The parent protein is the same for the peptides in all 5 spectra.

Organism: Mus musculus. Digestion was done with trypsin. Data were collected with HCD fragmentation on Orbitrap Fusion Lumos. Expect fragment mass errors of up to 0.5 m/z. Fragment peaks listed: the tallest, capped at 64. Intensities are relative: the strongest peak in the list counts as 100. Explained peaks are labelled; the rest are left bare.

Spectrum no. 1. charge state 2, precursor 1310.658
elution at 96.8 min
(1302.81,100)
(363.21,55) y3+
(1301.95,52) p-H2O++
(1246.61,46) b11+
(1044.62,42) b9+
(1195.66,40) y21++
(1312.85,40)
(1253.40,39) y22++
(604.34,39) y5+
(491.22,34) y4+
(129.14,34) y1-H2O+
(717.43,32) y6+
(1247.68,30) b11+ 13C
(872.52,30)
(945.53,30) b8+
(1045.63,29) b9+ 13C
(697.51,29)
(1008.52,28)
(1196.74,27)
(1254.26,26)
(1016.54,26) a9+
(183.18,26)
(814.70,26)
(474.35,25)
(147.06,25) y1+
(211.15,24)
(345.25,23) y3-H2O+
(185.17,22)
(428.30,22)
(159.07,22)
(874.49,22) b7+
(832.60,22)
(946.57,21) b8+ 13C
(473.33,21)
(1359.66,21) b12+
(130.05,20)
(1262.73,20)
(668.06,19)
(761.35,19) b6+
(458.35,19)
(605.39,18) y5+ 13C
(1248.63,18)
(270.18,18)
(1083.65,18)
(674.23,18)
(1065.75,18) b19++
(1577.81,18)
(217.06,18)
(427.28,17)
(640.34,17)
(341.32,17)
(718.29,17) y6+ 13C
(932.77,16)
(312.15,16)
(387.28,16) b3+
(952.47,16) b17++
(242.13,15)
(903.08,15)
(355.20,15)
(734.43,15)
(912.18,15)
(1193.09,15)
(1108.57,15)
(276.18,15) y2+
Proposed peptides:
1) DDRVFQLAVSDLSLNDDILQSEK, high

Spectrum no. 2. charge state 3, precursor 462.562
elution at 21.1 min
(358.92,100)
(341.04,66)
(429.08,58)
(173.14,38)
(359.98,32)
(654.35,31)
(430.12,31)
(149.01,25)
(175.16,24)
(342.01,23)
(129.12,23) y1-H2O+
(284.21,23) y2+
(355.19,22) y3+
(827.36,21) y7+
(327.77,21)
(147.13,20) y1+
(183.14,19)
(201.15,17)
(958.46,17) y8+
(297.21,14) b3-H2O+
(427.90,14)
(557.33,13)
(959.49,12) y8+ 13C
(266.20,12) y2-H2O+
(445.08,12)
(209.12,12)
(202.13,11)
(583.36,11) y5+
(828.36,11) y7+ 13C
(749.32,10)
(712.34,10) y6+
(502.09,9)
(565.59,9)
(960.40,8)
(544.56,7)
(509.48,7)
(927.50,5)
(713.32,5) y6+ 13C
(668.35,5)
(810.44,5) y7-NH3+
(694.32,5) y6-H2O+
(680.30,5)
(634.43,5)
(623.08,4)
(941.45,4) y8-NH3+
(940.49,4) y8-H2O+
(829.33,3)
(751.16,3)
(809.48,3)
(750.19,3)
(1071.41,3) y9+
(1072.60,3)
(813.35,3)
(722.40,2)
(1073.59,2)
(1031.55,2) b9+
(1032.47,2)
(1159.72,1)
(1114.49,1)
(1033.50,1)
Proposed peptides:
1) INSLMDEDIAHK, high

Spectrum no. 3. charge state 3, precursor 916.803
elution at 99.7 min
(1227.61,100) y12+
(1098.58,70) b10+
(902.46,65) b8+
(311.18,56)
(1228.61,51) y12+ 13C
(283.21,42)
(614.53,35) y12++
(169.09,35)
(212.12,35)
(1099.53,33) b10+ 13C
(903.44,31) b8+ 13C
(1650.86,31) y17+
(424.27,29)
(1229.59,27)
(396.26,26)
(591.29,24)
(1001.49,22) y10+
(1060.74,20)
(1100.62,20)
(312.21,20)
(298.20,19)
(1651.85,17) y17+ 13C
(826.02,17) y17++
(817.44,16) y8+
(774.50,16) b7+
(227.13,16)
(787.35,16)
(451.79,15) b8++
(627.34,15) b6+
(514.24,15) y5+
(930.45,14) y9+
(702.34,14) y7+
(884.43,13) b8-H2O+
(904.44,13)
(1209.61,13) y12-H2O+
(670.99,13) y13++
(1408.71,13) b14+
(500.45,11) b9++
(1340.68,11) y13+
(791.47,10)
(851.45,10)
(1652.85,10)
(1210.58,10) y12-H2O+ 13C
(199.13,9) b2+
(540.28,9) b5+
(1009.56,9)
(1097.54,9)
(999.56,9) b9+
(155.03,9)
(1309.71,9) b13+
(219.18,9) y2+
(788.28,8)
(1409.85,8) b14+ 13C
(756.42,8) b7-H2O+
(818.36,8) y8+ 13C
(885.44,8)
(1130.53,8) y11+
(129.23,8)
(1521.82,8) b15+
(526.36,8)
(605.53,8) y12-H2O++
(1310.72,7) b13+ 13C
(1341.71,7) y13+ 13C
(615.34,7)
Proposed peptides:
1) TPIPMSFQPVPGGVLPEALDTSHGTSI, high

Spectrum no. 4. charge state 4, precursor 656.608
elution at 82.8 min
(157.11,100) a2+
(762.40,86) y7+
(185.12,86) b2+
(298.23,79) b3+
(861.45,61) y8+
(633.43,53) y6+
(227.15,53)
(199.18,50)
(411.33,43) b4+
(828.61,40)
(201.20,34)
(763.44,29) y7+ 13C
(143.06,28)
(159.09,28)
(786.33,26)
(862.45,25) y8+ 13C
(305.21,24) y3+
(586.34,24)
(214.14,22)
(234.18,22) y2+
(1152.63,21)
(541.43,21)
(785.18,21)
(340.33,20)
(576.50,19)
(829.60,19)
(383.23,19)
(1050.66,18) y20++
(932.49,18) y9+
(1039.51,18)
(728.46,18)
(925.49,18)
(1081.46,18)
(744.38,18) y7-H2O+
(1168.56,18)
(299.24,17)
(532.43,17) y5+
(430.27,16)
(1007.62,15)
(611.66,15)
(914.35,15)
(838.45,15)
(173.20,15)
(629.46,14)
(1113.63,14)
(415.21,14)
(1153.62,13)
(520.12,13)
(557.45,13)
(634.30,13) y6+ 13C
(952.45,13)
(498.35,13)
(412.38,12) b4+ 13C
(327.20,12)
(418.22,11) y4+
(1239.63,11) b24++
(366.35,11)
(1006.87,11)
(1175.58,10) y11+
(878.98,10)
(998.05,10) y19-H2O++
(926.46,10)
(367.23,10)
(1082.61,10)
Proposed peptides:
1) AILLLSPQGAHSFINEAVETNLASK, high

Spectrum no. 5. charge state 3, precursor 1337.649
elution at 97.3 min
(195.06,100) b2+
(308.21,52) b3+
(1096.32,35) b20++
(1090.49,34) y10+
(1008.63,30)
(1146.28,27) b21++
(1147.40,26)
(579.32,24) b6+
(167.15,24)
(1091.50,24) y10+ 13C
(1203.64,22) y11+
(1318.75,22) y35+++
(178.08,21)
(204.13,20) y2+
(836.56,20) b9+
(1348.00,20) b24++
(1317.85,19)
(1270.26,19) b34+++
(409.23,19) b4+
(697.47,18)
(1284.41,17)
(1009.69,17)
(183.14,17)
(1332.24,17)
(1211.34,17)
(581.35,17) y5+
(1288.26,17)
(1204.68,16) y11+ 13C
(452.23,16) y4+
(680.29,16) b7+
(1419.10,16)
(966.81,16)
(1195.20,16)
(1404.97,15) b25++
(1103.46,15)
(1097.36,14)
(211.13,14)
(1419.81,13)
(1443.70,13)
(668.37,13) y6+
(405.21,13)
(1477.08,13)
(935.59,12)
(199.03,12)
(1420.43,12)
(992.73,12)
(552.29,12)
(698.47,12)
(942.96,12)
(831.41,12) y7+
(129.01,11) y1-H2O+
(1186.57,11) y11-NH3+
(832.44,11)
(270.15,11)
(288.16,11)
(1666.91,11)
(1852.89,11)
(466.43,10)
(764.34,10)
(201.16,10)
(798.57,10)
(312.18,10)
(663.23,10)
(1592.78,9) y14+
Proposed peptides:
1) GHITGLTGVMEFREDSSNPYVQFEILGTTYSETFGK, high

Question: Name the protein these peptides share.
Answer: Glutamate receptor ionotropic, delta-1 (Grid1, Q61627).

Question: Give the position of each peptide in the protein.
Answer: DDRVFQLAVSDLSLNDDILQSEK (37-59), AILLLSPQGAHSFINEAVETNLASK (227-251), GHITGLTGVMEFREDSSNPYVQFEILGTTYSETFGK (372-407), INSLMDEDIAHK (880-891), TPIPMSFQPVPGGVLPEALDTSHGTSI (983-1009).

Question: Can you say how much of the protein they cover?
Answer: Covered residues: 123/1009 (12%).